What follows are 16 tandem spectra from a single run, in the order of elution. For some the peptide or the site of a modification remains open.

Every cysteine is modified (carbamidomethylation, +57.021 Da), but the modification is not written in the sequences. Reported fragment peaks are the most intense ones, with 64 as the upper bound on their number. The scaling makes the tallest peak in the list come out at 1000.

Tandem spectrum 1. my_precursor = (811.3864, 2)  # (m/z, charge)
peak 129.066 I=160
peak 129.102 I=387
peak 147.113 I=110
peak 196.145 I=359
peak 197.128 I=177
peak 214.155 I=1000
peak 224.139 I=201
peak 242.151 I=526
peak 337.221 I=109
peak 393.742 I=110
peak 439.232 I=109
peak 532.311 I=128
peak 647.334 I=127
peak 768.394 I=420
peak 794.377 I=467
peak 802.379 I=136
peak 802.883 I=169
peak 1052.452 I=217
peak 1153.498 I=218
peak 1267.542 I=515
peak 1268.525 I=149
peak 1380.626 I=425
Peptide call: QIINTCMNDQKD(me)K
Confidence: 75%
Alternatives: QIINTCMNDQK(me)DK (10%)
Assigned peaks, assuming the first: 129.102 (y1-H2O); 147.113 (y1); 214.155 (a2); 224.139 (b2-H2O); 242.151 (b2); 337.221 (b3-H2O); 532.311 (y4); 647.334 (y5); 802.379 (p-H2O++); 802.883 (p-H2O++ 13C); 1052.452 (y8); 1153.498 (y9); 1267.542 (y10); 1380.626 (y11)

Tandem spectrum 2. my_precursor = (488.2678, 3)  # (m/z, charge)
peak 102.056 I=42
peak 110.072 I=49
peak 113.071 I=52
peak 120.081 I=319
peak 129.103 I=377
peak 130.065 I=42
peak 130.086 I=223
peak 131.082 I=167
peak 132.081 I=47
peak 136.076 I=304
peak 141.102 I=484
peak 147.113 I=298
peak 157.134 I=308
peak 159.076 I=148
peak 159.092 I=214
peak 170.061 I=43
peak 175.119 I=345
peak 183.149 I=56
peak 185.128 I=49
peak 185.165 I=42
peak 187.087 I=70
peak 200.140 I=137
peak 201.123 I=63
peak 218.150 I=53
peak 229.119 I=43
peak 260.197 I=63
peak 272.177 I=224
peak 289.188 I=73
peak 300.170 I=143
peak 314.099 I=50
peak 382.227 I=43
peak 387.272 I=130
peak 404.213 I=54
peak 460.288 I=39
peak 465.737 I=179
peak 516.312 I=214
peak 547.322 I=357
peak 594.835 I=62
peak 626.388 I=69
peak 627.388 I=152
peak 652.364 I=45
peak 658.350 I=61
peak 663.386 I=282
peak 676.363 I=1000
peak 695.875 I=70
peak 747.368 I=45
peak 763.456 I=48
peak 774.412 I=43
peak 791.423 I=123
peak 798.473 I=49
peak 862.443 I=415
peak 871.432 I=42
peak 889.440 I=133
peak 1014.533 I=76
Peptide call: ASDSFRPALIDAAK at M+1
Confidence: 90%
Explained intensity: 25%
Assigned peaks: 120.081 (imm. F); 129.103 (y1-H2O); 130.086 (y1-NH3); 131.082 (a2); 147.113 (y1); 159.076 (b2); 200.140 (y2-H2O); 201.123 (y2-NH3); 218.150 (y2); 289.188 (y3); 404.213 (y4); 695.875 (y13++); 798.473 (y8)

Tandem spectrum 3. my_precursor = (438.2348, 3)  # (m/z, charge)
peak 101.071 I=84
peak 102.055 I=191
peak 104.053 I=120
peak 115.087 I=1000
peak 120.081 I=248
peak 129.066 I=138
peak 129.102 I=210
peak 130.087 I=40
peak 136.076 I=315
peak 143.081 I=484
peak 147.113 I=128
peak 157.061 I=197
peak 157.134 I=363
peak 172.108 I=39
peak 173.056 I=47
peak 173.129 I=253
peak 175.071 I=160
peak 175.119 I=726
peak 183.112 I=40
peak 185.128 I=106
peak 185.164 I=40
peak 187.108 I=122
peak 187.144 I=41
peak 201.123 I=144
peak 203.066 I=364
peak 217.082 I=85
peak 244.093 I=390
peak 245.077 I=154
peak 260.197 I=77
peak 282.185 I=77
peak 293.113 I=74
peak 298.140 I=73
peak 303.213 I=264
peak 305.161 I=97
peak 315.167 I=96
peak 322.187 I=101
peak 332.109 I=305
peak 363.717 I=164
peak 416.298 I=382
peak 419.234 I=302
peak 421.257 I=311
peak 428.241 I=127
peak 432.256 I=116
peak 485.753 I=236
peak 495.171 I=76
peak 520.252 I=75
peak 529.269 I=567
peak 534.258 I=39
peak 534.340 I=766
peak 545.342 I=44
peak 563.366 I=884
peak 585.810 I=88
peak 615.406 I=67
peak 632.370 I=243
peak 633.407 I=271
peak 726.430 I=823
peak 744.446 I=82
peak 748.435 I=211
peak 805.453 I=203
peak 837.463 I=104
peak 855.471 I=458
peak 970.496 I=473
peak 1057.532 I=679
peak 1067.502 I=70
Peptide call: AALSDEYFVK(me)R
Confidence: 45%
Assigned peaks: 102.055 (imm. E); 115.087 (a2); 120.081 (imm. F); 136.076 (imm. Y); 143.081 (b2); 157.134 (AL-CO internal); 173.129 (LS-CO internal); 175.071 (SD-CO internal); 175.119 (y1); 183.112 (LS-H2O internal); 185.128 (AL internal); 201.123 (LS internal); 203.066 (SD internal); 217.082 (DE-CO internal); 245.077 (DE internal); 282.185 (y4++); 293.113 (EY internal); 332.109 (SDE internal); 363.717 (y5++); 416.298 (y3); 419.234 (y6-H2O++); 428.241 (y6++); 485.753 (y7++); 495.171 (SDEY internal); 529.269 (y8++); 563.366 (y4); 585.810 (y9++); 726.430 (y5); 837.463 (y6-H2O); 855.471 (y6); 970.496 (y7); 1057.532 (y8)

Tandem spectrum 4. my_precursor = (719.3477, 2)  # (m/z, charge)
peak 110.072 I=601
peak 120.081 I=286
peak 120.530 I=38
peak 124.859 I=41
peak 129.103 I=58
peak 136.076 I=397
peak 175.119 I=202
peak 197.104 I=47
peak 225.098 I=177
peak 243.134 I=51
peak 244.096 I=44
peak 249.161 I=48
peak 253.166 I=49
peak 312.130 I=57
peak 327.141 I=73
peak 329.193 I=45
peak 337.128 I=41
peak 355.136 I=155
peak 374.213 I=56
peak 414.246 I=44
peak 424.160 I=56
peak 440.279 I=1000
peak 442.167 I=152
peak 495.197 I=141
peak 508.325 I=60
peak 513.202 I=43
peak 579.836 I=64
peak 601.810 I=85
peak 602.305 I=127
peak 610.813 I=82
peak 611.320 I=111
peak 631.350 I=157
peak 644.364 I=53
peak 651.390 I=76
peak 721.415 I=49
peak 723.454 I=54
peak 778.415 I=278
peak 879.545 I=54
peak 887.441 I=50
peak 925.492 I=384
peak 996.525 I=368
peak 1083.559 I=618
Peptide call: (carb)-SSHSAFFASLQGR
Confidence: 85%
Explained intensity: 65%
Assigned peaks: 110.072 (imm. H); 120.081 (imm. F); 175.119 (y1); 197.104 (SH-CO internal); 225.098 (SH internal); 312.130 (SHS internal); 327.141 (a3); 337.128 (b3-H2O); 355.136 (b3); 424.160 (b4-H2O); 442.167 (b4); 495.197 (b5-H2O); 513.202 (b5); 601.810 (y11-H2O++); 602.305 (y11-NH3++); 610.813 (y11++); 611.320 (y11++ 13C); 631.350 (y6); 778.415 (y7); 925.492 (y8); 996.525 (y9); 1083.559 (y10)

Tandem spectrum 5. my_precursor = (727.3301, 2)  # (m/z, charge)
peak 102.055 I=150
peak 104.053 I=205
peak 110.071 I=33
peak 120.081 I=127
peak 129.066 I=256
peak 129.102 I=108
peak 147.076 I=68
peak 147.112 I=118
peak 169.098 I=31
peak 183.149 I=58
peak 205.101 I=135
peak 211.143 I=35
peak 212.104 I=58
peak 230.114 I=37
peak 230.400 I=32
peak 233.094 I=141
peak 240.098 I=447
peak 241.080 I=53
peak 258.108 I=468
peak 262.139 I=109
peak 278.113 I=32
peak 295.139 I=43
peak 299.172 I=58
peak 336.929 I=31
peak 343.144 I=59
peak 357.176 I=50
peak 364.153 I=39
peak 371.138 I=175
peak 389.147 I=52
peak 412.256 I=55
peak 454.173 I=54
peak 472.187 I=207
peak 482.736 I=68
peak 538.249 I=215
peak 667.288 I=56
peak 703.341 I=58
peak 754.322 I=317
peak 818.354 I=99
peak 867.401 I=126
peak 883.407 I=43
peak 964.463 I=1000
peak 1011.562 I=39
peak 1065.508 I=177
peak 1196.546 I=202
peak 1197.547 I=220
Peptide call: unknown

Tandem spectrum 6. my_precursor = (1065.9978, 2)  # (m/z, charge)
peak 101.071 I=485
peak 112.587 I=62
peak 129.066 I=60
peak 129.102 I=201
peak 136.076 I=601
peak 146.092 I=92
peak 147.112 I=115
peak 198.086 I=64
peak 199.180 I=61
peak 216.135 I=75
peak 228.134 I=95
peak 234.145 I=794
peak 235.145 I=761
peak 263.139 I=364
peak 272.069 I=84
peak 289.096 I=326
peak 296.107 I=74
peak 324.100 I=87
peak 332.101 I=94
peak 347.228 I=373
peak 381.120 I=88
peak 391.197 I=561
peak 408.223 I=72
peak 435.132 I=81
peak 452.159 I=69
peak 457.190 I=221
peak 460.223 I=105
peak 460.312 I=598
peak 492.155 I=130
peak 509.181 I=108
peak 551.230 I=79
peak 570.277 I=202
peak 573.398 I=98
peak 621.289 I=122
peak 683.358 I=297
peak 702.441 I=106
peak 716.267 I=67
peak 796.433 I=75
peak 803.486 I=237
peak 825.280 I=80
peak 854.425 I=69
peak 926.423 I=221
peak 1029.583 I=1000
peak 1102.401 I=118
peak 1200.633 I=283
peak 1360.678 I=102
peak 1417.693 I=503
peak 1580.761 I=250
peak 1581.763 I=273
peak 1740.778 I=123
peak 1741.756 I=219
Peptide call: YVQCYGCGNPETE(me)VLISK
Confidence: 65%
Assigned peaks: 101.071 (imm. Q); 129.102 (y1-H2O); 136.076 (imm. Y); 147.112 (y1); 216.135 (y2-H2O); 228.134 (VQ internal); 234.145 (y2); 235.145 (a2); 263.139 (b2); 289.096 (QC internal); 296.107 (CY-CO internal); 324.100 (CY internal); 332.101 (CGN internal); 347.228 (y3); 381.120 (CYG internal); 391.197 (b3); 452.159 (QCY internal); 460.312 (y4); 509.181 (QCYG internal); 551.230 (b4); 570.277 (PETE(me)V internal); 683.358 (PETE(me)VL internal); 702.441 (y6); 803.486 (y7); 926.423 (y16-NH3++); 1029.583 (y9); 1102.401 (b9); 1200.633 (y11); 1360.678 (y12); 1417.693 (y13); 1580.761 (y14); 1581.763 (y14 13C); 1740.778 (y15)

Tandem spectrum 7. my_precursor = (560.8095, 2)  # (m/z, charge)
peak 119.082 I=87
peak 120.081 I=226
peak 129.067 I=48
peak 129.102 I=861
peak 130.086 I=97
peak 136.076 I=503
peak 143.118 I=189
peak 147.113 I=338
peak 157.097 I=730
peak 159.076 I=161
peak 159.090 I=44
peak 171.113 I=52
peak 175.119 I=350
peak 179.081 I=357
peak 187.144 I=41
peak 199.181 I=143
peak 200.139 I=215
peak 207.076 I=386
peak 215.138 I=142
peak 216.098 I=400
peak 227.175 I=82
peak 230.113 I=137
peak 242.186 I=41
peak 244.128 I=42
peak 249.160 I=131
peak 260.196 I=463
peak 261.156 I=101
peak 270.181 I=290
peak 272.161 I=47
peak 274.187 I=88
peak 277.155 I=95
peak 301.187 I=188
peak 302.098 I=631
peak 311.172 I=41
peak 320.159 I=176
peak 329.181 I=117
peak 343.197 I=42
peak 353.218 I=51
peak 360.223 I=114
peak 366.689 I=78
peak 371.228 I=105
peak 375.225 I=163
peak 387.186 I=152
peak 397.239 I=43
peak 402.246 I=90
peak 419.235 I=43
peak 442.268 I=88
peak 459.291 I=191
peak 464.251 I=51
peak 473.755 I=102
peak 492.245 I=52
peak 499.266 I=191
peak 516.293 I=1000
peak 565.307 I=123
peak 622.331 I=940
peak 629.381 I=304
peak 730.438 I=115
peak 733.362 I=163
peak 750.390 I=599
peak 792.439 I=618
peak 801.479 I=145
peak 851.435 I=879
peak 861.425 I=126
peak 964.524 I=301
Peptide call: (carb)-LLTQGYQVR
Confidence: 90%
Explained intensity: 44%
Assigned peaks: 129.102 (a1); 136.076 (imm. Y); 157.097 (b1); 175.119 (y1); 187.144 (LT-CO internal); 215.138 (LT internal); 230.113 (TQ internal); 242.186 (a2); 270.181 (b2); 274.187 (y2); 343.197 (LTQ internal); 353.218 (b3-H2O); 371.228 (b3); 402.246 (y3); 473.755 (y8-H2O++); 565.307 (y4); 622.331 (y5); 733.362 (y6-NH3); 750.390 (y6); 851.435 (y7); 964.524 (y8)

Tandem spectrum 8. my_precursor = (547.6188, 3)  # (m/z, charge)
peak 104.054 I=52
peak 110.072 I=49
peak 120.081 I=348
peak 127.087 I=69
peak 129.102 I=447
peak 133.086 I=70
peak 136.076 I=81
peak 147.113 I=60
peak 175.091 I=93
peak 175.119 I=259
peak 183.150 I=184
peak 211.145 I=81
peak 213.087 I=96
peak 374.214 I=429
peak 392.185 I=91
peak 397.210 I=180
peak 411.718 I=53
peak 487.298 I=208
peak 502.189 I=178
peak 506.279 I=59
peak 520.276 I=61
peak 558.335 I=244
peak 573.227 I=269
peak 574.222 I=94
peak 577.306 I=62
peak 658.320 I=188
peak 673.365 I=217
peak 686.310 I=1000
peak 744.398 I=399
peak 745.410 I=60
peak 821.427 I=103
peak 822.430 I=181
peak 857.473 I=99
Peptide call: DRDDALPLADALGAAR at M+1
Confidence: 99%
Explained intensity: 62%
Assigned peaks: 175.119 (y1); 183.150 (LP-CO internal); 211.145 (LP internal); 374.214 (y4); 392.185 (b7++); 397.210 (DALP internal); 487.298 (y5); 502.189 (b4); 558.335 (y6); 573.227 (b5); 673.365 (y7); 686.310 (b6); 744.398 (y8)

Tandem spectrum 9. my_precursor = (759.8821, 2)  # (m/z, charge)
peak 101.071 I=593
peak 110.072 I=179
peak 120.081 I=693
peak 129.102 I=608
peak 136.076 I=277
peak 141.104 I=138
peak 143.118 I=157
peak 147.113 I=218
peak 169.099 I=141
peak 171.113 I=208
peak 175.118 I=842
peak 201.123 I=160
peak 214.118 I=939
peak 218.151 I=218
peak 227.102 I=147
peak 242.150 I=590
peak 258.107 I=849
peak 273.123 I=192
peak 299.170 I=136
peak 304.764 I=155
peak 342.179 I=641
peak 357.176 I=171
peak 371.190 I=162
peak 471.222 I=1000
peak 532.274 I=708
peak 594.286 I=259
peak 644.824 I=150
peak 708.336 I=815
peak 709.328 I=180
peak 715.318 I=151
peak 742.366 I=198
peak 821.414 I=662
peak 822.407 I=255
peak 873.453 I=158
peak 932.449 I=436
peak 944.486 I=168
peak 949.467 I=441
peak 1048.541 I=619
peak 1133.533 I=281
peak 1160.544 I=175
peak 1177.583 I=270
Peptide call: (carb)-GLQEVQINDNFAK
Confidence: 85%
Explained intensity: 70%
Assigned peaks: 101.071 (imm. Q); 120.081 (imm. F); 129.102 (y1-H2O); 147.113 (y1); 201.123 (y2-NH3); 214.118 (b2); 218.151 (y2); 242.150 (LQ internal); 258.107 (QE internal); 342.179 (b3); 357.176 (QEV internal); 371.190 (LQE internal); 471.222 (b4); 594.286 (y5); 644.824 (y11-NH3++); 708.336 (y6); 821.414 (y7); 932.449 (y8-NH3); 949.467 (y8); 1048.541 (y9); 1160.544 (y10-NH3); 1177.583 (y10)

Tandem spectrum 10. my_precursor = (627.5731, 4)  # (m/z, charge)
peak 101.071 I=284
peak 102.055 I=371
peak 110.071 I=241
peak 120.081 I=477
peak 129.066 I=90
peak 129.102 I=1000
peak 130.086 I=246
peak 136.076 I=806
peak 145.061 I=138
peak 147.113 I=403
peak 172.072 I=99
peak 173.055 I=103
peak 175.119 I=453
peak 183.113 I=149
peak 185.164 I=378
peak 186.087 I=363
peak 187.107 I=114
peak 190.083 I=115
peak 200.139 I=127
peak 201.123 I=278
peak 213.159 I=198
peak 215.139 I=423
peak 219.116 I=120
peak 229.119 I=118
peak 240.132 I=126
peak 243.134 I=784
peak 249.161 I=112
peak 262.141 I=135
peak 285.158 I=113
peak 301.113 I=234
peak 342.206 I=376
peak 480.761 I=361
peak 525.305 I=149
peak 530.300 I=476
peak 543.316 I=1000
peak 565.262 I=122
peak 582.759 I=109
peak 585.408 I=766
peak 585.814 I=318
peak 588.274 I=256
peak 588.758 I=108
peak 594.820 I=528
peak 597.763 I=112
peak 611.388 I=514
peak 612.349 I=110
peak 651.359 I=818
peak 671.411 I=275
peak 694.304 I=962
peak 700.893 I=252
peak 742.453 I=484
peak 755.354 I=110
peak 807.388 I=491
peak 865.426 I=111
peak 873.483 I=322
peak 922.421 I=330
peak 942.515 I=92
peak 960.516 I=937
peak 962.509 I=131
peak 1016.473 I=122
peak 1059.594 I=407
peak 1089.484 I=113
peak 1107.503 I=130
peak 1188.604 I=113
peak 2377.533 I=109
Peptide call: unknown

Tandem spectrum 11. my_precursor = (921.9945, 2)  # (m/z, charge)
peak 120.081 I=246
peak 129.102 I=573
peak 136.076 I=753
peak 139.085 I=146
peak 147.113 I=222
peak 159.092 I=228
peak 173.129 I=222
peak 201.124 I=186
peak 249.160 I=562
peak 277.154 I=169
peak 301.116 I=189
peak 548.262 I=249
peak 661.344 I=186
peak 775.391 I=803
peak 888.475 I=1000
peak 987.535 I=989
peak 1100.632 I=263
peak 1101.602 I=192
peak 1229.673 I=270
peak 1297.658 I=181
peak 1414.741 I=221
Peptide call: none found

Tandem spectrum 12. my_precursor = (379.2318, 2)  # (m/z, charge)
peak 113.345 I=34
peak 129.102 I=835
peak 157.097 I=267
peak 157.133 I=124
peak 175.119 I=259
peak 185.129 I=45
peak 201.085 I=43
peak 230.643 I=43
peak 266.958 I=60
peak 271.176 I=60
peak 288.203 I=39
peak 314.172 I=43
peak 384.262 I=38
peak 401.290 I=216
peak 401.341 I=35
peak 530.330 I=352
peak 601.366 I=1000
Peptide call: VGAEIVR(me)
Confidence: 40%
Alternatives: VGAE(me)IVR (15%)
Assigned peaks, assuming the first: 129.102 (a2); 157.097 (b2); 201.085 (AE internal); 271.176 (y2-NH3); 288.203 (y2); 314.172 (AEI internal); 384.262 (y3-NH3); 401.290 (y3); 530.330 (y4); 601.366 (y5)

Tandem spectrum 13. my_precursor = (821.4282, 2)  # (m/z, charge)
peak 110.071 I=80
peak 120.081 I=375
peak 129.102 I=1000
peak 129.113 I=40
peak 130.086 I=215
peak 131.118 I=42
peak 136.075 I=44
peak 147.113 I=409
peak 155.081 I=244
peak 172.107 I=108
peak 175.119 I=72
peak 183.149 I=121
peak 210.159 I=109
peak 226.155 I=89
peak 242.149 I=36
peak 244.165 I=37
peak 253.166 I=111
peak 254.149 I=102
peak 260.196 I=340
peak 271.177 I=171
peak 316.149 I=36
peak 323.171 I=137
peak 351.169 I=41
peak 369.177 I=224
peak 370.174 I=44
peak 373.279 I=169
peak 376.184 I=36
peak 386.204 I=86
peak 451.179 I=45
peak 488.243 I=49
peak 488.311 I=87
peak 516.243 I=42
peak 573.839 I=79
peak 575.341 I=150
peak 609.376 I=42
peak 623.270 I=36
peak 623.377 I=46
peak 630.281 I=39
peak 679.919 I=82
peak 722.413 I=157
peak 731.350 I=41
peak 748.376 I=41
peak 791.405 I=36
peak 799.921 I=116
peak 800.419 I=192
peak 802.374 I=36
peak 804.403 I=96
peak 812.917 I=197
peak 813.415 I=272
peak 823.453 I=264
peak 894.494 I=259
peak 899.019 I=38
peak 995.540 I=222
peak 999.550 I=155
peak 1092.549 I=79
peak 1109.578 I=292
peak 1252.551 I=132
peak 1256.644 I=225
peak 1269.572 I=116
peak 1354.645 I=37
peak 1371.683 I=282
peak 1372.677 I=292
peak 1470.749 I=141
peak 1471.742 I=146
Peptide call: (carb)-KVDFNTATFSDILK
Confidence: 90%
Explained intensity: 76%
Assigned peaks: 120.081 (imm. F); 129.102 (y1-H2O); 130.086 (y1-NH3); 147.113 (y1); 172.107 (b1); 253.166 (b2-H2O); 254.149 (b2-NH3); 260.196 (y2); 271.177 (b2); 316.149 (SDI internal); 369.177 (b3-NH3); 373.279 (y3); 386.204 (b3); 451.179 (TFSD internal); 488.311 (y4); 516.243 (b4-NH3); 575.341 (y5); 630.281 (b5-NH3); 722.413 (y6); 731.350 (b6-NH3); 748.376 (b6); 802.374 (b7-NH3); 812.917 (p-NH3++); 813.415 (p-NH3++ 13C); 823.453 (y7); 894.494 (y8); 995.540 (y9); 1092.549 (y10-NH3); 1109.578 (y10); 1252.551 (b11-NH3); 1256.644 (y11); 1269.572 (b11); 1354.645 (y12-NH3); 1371.683 (y12); 1372.677 (y12 13C); 1470.749 (y13); 1471.742 (y13 13C)

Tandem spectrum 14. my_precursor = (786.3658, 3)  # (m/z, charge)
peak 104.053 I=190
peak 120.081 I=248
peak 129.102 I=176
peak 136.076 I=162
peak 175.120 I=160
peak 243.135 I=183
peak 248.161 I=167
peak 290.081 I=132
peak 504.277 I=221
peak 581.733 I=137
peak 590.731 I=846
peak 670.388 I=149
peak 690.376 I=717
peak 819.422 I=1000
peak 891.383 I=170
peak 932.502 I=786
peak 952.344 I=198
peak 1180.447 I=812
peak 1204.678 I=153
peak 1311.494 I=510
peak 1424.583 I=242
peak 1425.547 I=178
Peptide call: CEDDRFELDMLLESVNAATK at M+1
Confidence: 90%
Explained intensity: 85%
Assigned peaks: 104.053 (imm. M); 120.081 (imm. F); 129.102 (y1-H2O); 243.135 (EL internal); 248.161 (y2); 290.081 (b2); 504.277 (y5); 590.731 (b9++); 690.376 (y7); 819.422 (y8); 932.502 (y9); 952.344 (b7); 1180.447 (b9); 1311.494 (b10); 1424.583 (b11)

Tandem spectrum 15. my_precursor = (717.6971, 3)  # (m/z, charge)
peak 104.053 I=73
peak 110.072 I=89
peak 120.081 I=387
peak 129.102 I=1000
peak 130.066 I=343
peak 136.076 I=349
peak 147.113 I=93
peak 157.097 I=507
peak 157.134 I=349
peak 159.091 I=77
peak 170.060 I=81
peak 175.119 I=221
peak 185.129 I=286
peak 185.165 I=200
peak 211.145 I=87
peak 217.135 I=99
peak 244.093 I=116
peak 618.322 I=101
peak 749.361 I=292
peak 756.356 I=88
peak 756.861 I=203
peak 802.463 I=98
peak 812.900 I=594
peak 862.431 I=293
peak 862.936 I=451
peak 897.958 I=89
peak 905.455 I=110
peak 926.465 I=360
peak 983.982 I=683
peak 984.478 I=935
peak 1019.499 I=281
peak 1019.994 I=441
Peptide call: IADGAVLVVDAAEGVMVNTER with a sodium ion in place of a proton (+21.982 Da); the site is not settled
Confidence: 90%
Assigned peaks: 104.053 (imm. M); 129.102 (GV-CO internal); 157.097 (GV internal); 157.134 (a2); 175.119 (y1); 185.129 (b2); 244.093 (ADG internal); 618.322 (y5); 749.361 (y6); 756.356 (y14++); 812.900 (y15++); 862.431 (y16++); 862.936 (y16++ 13C); 897.958 (y17++); 905.455 (y8); 926.465 (y18++); 983.982 (y19++); 984.478 (y19++ 13C); 1019.499 (y20++); 1019.994 (y20++ 13C)

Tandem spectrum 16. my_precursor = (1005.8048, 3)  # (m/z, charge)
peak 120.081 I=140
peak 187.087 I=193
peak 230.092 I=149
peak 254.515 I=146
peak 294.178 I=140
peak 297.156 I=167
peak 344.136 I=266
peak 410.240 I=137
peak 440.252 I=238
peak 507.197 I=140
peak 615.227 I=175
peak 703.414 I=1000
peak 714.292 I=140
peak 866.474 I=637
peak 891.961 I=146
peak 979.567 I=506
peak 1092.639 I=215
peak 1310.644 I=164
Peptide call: (carb)-WNYDGSSTGQAPGEDSEVILYPQAIFK
Confidence: 40%
Assigned peaks: 120.081 (imm. F); 230.092 (b1); 294.178 (y2); 297.156 (QAP internal); 344.136 (b2); 410.240 (PQAI internal); 507.197 (b3); 615.227 (PGEDSE internal); 703.414 (y6); 866.474 (y7); 979.567 (y8); 1092.639 (y9)

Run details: Proteolytic enzyme: trypsin. Instrument = Q Exactive.